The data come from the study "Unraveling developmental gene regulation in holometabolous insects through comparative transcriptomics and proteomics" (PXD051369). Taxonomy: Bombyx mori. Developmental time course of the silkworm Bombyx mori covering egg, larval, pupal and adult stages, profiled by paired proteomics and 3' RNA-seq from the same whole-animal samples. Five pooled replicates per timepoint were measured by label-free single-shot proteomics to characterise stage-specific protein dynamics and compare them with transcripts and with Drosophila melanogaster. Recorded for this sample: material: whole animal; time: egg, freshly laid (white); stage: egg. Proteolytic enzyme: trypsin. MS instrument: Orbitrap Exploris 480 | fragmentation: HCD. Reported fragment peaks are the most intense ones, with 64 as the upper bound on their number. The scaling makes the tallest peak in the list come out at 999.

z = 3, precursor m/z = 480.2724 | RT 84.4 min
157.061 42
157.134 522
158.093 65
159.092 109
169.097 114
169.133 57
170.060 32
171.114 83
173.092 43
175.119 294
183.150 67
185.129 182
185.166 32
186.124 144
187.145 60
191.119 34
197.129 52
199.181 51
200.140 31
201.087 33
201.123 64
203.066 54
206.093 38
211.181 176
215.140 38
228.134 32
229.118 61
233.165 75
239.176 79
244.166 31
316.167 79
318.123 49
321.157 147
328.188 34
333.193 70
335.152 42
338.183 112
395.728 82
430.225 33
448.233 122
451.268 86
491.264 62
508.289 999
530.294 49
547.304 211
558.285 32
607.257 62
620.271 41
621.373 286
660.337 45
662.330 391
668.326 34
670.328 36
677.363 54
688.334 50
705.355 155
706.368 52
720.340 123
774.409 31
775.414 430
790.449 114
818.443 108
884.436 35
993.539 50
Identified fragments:
  175.119 y1
  338.183 y2
  451.268 y3
  508.289 y4
  621.373 y5
  993.539 y9
  171.114 b1
  705.355 b6
  818.443 b7
  158.093 y1-NH3
  321.157 y2-NH3
  491.264 y4-NH3
  688.334 b6-NH3
  677.363 a6
  790.449 a7
Peptide candidates:
  [+57.0215]-IFKSDGLIGLYR (prob. 0.60)
  IFK[+57.0215]SDGLIGLYR (prob. 0.25)
Positional isomers that this scan does not fully resolve.
Protein match: ADP/ATP translocase (ANT, Q86PG2); Residues: 166-177; Protein's organism: Bombyx mori; Observed mass: 1437.795 Da